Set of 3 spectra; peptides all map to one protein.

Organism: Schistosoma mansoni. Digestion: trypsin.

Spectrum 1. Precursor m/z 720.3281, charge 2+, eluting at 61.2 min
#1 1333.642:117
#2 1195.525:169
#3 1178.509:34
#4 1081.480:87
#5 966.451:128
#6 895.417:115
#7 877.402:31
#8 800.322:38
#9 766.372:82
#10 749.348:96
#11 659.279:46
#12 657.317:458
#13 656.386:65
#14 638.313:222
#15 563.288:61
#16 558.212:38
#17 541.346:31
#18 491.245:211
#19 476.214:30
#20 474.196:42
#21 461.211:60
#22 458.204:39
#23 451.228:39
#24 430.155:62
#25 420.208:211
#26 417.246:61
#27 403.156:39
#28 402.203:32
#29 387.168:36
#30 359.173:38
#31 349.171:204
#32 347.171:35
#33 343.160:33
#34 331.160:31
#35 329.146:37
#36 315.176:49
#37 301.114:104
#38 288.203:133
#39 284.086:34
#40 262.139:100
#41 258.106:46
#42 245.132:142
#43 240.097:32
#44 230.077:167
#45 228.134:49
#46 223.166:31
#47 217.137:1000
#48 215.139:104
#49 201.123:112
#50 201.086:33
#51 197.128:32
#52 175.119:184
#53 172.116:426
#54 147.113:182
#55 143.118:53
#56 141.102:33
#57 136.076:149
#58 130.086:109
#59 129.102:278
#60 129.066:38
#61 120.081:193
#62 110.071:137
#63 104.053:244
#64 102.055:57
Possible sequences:
1. MINDAEQFAASDK (0.99)
Ions assigned: y1 = 147.113; y2 = 262.139; y3 = 349.171; y4 = 420.208; y5 = 491.245; y6 = 638.313; y7 = 766.372; y8 = 895.417; y9 = 966.451; y10 = 1081.480; y11 = 1195.525; b2 = 245.132; b3 = 359.173; b4 = 474.196; b11 = 1178.509; y1-H2O = 129.102; y1-NH3 = 130.086; y3-H2O = 331.160; y7-NH3 = 749.348; y8-H2O = 877.402; a2 = 217.137; internal-AE = 201.086; internal-IN = 228.134; internal-ND = 230.077; internal-EQ-H2O = 240.097; internal-EQ = 258.106; internal-NDA = 301.114; internal-AEQ = 329.146; internal-IND = 343.160; internal-QFA = 347.171; internal-NDAE = 430.155; internal-AEQF = 476.214; immonium E = 102.055; immonium M = 104.053; immonium F = 120.081

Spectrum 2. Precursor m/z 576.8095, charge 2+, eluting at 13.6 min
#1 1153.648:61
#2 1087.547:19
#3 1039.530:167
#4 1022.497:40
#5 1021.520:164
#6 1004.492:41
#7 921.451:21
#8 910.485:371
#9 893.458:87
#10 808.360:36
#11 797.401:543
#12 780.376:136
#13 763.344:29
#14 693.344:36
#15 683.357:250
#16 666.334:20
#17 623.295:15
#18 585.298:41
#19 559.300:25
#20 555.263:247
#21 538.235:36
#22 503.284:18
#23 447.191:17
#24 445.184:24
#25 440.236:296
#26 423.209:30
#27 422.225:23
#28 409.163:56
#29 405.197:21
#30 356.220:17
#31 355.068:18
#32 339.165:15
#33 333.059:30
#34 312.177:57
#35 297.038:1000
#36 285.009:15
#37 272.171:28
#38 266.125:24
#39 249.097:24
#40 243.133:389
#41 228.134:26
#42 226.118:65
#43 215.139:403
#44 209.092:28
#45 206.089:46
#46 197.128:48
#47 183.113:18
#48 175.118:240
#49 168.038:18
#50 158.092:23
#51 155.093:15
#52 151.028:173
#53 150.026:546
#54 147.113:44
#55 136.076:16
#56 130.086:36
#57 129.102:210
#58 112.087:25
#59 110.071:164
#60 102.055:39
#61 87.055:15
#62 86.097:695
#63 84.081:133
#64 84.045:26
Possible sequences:
1. IEINKDQHR (0.99)
Ions assigned: y1 = 175.118; y2 = 312.177; y3 = 440.236; y4 = 555.263; y5 = 683.357; y6 = 797.401; y7 = 910.485; y8 = 1039.530; b2 = 243.133; b3 = 356.220; y1-NH3 = 158.092; y3-H2O = 422.225; y3-NH3 = 423.209; y4-NH3 = 538.235; y5-NH3 = 666.334; y6-NH3 = 780.376; y7-NH3 = 893.458; y8-H2O = 1021.520; y8-NH3 = 1022.497; a2 = 215.139; internal-IN = 228.134; internal-QH = 266.125; immonium E-H2O = 84.045; immonium K-NH3 = 84.081; immonium L/I = 86.097; immonium N = 87.055; immonium E = 102.055; immonium H = 110.071; immonium R-NH3 = 112.087

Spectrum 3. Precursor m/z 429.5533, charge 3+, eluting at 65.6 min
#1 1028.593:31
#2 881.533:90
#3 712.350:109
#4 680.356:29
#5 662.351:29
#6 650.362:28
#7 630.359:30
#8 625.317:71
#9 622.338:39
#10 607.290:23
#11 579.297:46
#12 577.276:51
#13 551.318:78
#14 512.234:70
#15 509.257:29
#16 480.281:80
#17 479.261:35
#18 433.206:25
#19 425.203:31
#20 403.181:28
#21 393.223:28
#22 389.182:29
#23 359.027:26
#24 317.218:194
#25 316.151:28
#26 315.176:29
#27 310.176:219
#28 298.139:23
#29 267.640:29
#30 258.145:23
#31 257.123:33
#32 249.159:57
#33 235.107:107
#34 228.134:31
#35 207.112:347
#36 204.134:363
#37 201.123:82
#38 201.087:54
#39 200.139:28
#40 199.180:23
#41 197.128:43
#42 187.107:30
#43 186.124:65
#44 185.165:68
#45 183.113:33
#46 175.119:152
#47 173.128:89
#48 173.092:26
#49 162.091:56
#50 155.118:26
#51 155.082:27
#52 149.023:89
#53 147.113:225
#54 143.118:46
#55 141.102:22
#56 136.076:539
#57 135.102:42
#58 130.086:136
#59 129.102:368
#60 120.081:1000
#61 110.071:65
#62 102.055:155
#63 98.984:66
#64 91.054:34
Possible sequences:
1. MKEFAEAYLGK (0.99)
Ions assigned: y1 = 147.113; y2 = 204.134; y3 = 317.218; y4 = 480.281; y5 = 551.318; y6 = 680.356; b3 = 389.182; b5 = 607.290; y1-H2O = 129.102; y1-NH3 = 130.086; y2-H2O = 186.124; y2-NH3 = 187.107; y6-H2O = 662.351; a5 = 579.297; internal-AE-CO = 173.092; internal-AE = 201.087; internal-AY-CO = 207.112; internal-AY = 235.107; internal-KE = 258.145; immonium E = 102.055; immonium F = 120.081; immonium Y = 136.076

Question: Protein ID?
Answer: Putative heat shock protein 70 (Hsp70) (G4V910).

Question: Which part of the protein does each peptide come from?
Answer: MKEFAEAYLGK (149-159), IEINKDQHR (519-527), MINDAEQFAASDK (536-548).

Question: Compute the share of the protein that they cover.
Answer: Residues covered: 33; residues in the protein: 648; coverage: 5%.